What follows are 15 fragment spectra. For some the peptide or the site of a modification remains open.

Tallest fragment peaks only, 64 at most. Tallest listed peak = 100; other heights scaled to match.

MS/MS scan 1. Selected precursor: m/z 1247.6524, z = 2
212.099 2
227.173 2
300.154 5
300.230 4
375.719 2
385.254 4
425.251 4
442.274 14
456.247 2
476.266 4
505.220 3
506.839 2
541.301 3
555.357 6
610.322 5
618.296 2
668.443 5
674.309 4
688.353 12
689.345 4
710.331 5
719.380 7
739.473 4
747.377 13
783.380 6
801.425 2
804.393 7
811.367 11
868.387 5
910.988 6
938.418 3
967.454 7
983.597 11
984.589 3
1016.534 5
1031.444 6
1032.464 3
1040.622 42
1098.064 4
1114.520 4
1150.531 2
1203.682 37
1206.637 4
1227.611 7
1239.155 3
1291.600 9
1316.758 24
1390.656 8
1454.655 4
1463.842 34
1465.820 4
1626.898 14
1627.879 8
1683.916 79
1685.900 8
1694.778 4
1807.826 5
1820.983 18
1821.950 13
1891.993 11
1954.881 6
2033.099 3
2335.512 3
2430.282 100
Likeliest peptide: GLEVGM[Oxidation]AHGYFLYGPFALLGPLR (confident)
Monoisotopic mass: 2493.2879 Da
Fragment ions: 227.173 is internal LL, 300.154 is b_3, 385.254 is y_3, 425.251 is y_4-NH3, 442.274 is y_4, 456.247 is b_5, 555.357 is y_5, 668.443 is y_6, 674.309 is b_7, 739.473 is y_7, 747.377 is b_8-CH4SO, 783.380 is a_8, 804.393 is b_9-CH4SO, 811.367 is b_8, 868.387 is b_9, 910.988 is y_16 2+, 967.454 is b_10-CH4SO, 983.597 is y_9, 1031.444 is b_10, 1040.622 is y_10, 1098.064 is y_20 2+, 1114.520 is b_11-CH4SO, 1203.682 is y_11, 1227.611 is b_12-CH4SO, 1239.155 is precursor-NH3 2+, 1291.600 is b_12, 1316.758 is y_12, 1454.655 is b_13, 1463.842 is y_13, 1626.898 is y_14, 1683.916 is y_15, 1820.983 is y_16, 1891.993 is y_17

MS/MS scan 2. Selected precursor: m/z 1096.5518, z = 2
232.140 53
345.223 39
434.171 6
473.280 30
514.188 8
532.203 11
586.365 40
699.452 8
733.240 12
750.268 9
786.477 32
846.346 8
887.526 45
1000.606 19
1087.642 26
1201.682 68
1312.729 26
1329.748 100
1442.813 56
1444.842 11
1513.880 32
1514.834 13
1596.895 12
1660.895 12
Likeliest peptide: DSNNTM[Oxidation]ALQNSLTSLLQLGR (confident)
Monoisotopic mass: 2191.0903 Da
Fragment ions: 232.140 is y_2, 345.223 is y_3, 434.171 is internal NTM[Oxidation]A, 473.280 is y_4, 514.188 is b_5-H2O, 532.203 is b_5, 586.365 is y_5, 699.452 is y_6, 733.240 is b_7-NH3, 750.268 is b_7, 786.477 is y_7, 887.526 is y_8, 1000.606 is y_9, 1087.642 is y_10, 1201.682 is y_11, 1312.729 is y_12-NH3, 1329.748 is y_12, 1442.813 is y_13, 1513.880 is y_14, 1596.895 is y_15-CH4SO, 1660.895 is y_15

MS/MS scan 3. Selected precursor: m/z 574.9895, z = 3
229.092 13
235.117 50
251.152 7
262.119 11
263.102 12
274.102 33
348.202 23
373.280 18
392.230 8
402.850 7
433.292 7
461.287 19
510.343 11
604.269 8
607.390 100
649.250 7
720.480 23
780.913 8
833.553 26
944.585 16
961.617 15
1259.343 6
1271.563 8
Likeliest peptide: SADFNNLQILPHLLK (confident)
Monoisotopic mass: 1721.9465 Da
Fragment ions: 229.092 is internal NN, 235.117 is internal PH, 262.119 is internal FN, 263.102 is internal DF, 274.102 is b_3, 348.202 is internal LPH, 373.280 is y_3, 461.287 is internal ILPH, 510.343 is y_4, 607.390 is y_5, 649.250 is b_6, 720.480 is y_6, 833.553 is y_7, 944.585 is y_8-NH3, 961.617 is y_8

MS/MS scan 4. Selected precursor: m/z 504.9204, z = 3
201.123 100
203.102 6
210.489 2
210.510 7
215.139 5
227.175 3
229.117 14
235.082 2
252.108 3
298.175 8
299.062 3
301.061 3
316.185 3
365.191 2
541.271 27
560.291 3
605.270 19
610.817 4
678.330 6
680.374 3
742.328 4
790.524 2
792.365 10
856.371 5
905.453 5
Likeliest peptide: DITTLLNHPEGM[Oxidation]R (fairly confident)
Monoisotopic mass: 1511.7402 Da
Fragment ions: 201.123 is a_2, 203.102 is internal TT, 215.139 is internal IT, 227.175 is internal LL, 229.117 is b_2, 252.108 is internal NH, 298.175 is internal ITT-H2O, 316.185 is internal ITT, 365.191 is internal LNH, 541.271 is y_5-CH4SO, 605.270 is y_5, 678.330 is y_6-CH4SO, 742.328 is y_6, 856.371 is y_7, 905.453 is y_8-CH4SO

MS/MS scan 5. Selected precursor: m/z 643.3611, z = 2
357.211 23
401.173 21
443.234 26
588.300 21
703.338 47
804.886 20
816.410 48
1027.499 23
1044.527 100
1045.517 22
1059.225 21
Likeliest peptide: LKDLLDEAVNR (confident)
Monoisotopic mass: 1284.7038 Da
Fragment ions: 357.211 is b_3, 588.300 is y_5, 703.338 is y_6, 816.410 is y_7, 1027.499 is y_9-NH3, 1044.527 is y_9

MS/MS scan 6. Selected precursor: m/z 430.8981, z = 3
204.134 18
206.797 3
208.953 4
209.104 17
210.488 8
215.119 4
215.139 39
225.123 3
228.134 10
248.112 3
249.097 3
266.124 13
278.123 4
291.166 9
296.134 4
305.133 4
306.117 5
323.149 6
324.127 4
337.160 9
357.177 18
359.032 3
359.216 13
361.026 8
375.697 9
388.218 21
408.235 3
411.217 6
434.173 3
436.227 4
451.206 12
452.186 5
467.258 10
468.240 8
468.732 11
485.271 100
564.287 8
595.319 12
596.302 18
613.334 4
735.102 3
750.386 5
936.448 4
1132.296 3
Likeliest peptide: EILNAHQPPSGK (confident)
Monoisotopic mass: 1289.6728 Da
Fragment ions: 204.134 is y_2, 209.104 is internal AH, 215.139 is a_2, 225.123 is b_2-H2O, 228.134 is internal LN, 266.124 is internal HQ, 291.166 is y_3, 323.149 is internal NAH, 337.160 is internal AHQ, 375.697 is y_7 2+, 388.218 is y_4, 411.217 is y_8 2+, 436.227 is internal LNAH, 451.206 is internal NAHQ, 467.258 is y_5-H2O, 468.240 is y_9 2+, 485.271 is y_5, 595.319 is y_6-H2O, 596.302 is y_6-NH3, 613.334 is y_6, 750.386 is y_7

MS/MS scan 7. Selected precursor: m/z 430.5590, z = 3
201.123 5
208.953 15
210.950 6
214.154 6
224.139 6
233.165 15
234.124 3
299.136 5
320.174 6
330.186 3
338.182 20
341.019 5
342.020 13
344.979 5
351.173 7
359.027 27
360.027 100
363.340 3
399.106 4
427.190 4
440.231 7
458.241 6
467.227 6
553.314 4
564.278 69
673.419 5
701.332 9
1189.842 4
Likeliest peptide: QLFSIHPEYR (fairly confident)
Monoisotopic mass: 1288.6564 Da
Fragment ions: 214.154 is a_2, 224.139 is b_2-H2O, 320.174 is y_2-H2O, 338.182 is y_2, 351.173 is y_5 2+, 458.241 is b_4-H2O, 467.227 is y_3, 564.278 is y_4, 701.332 is y_5

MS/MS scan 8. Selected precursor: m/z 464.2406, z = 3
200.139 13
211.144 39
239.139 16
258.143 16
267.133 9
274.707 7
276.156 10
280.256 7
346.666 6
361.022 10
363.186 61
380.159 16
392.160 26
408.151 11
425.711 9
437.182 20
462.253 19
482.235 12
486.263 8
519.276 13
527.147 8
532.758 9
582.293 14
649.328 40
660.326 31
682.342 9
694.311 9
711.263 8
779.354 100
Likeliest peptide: QVVVDRPDYSGR (fairly confident)
Monoisotopic mass: 1389.7001 Da
Fragment ions: 200.139 is a_2, 425.711 is y_7 2+, 482.235 is y_4, 532.758 is y_9 2+, 582.293 is y_10 2+, 694.311 is y_6

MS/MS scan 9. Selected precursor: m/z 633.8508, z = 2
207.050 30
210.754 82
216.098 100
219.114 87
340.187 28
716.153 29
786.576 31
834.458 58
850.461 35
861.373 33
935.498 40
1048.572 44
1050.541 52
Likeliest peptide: FALTTTELKDK (fairly confident)
Monoisotopic mass: 1265.6867 Da
Fragment ions: 219.114 is b_2, 834.458 is y_7, 935.498 is y_8, 1048.572 is y_9

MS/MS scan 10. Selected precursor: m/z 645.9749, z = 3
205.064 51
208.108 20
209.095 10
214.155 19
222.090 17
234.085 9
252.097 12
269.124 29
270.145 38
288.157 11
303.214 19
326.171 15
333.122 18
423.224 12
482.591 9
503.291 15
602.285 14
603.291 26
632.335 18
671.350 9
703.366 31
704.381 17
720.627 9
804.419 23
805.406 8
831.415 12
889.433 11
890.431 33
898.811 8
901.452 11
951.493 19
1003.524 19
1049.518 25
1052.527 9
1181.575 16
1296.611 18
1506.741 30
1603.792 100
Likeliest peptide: GM[Oxidation]QPPIDETFTAEAEKR (confident)
Monoisotopic mass: 1934.9044 Da
Fragment ions: 205.064 is b_2, 269.124 is b_3-CH4SO, 303.214 is y_2, 326.171 is internal PID, 333.122 is b_3, 423.224 is internal PPID, 503.291 is y_4, 632.335 is y_5, 703.366 is y_6, 804.419 is y_7, 951.493 is y_8, 1052.527 is y_9, 1181.575 is y_10, 1296.611 is y_11, 1506.741 is y_13, 1603.792 is y_14

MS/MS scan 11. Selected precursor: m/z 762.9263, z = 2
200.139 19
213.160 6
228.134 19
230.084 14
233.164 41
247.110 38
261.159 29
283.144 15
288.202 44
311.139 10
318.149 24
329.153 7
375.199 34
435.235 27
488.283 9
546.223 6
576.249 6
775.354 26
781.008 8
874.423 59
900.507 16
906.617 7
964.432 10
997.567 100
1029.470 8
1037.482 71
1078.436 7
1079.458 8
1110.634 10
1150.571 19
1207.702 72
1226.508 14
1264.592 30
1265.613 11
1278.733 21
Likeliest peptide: VM[Oxidation]APLPPVESLSLR (fairly confident)
Monoisotopic mass: 1523.8382 Da
Fragment ions: 247.110 is b_2, 288.202 is y_2, 318.149 is b_3, 900.507 is y_8, 997.567 is y_9, 1110.634 is y_10, 1207.702 is y_11, 1278.733 is y_12

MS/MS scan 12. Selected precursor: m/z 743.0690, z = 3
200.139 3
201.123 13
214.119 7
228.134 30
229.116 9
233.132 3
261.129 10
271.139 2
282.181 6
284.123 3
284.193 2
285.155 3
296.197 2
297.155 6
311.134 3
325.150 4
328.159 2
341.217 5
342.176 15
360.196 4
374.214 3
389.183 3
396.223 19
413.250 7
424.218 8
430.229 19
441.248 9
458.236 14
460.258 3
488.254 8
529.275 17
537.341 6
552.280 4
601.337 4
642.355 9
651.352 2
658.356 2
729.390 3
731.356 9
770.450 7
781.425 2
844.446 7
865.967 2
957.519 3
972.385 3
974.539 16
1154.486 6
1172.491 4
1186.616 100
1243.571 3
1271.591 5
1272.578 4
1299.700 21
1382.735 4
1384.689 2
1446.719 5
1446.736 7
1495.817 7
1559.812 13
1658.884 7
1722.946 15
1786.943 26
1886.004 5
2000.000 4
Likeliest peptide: GGLNVGAVLM[Oxidation]LPDGFKIAPADR (confident)
Monoisotopic mass: 2226.1831 Da
Fragment ions: 200.139 is a_3, 214.119 is internal NV, 228.134 is b_3, 271.139 is internal NVG, 282.181 is internal IAP, 284.123 is internal PAD, 285.155 is internal GLN, 325.150 is b_4-NH3, 341.217 is internal GAVL, 342.176 is b_4, 360.196 is internal VLM[Oxidation], 413.250 is a_5, 424.218 is b_5-NH3, 441.248 is b_5, 458.236 is y_4, 529.275 is y_5, 552.280 is b_7-NH3, 642.355 is y_6, 658.356 is internal PDGFKI, 770.450 is y_7, 957.519 is y_9-NH3, 974.539 is y_9, 1186.616 is y_11, 1299.700 is y_12, 1382.735 is y_13-CH4SO, 1446.736 is y_13, 1495.817 is y_14-CH4SO, 1559.812 is y_14, 1658.884 is y_15, 1722.946 is y_17-CH4SO, 1786.943 is y_17, 1886.004 is y_18

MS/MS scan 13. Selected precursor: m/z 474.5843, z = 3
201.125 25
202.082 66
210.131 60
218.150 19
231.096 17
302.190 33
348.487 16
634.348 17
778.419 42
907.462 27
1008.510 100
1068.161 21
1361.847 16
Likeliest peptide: LSNVTEADRAFAK (fairly confident)
Monoisotopic mass: 1420.7310 Da
Fragment ions: 201.125 is b_2, 202.082 is internal SN, 218.150 is y_2, 231.096 is internal TE, 778.419 is y_7, 907.462 is y_8, 1008.510 is y_9

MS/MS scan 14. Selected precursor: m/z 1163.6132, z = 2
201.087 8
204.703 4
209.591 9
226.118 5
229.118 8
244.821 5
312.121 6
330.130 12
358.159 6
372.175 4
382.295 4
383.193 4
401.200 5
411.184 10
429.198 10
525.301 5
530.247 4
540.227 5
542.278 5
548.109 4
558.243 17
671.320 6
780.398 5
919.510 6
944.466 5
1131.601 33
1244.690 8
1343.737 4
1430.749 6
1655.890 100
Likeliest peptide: EAEVEIPQSVLPDQVFEAVVK (fairly confident)
Monoisotopic mass: 2325.2104 Da
Fragment ions: 201.087 is b_2, 226.118 is internal PQ, 229.118 is internal EV, 312.121 is b_3-H2O, 330.130 is b_3, 358.159 is internal EVE, 401.200 is a_4, 411.184 is b_4-H2O, 429.198 is b_4, 525.301 is internal PQSVL, 530.247 is a_5, 540.227 is b_5-H2O, 558.243 is b_5, 671.320 is b_6, 919.510 is y_8, 1131.601 is y_10, 1244.690 is y_11, 1343.737 is y_12, 1655.890 is y_15

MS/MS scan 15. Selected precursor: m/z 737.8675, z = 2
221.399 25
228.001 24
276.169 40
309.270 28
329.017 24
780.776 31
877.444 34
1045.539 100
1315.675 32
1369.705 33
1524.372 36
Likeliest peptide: SPSASPAPFNKDTR (tentative)
Fragment ions: 276.169 is y_2, 877.444 is y_7, 1045.539 is y_9, 1369.705 is y_13-H2O

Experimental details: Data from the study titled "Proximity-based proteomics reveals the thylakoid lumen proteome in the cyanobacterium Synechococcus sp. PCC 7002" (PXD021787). The study's record names Synechococcus sp. and Picosynechococcus sp. PCC 7002. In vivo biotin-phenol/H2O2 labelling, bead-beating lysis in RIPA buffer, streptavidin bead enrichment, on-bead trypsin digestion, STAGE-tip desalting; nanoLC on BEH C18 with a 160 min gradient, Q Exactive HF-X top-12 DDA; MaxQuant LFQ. The peptides come from proteins digested with trypsin. MS instrument: Q Exactive HF-X. The peak lists were processed by MaxQuant, which moves fragments of known charge to their 1+ m/z.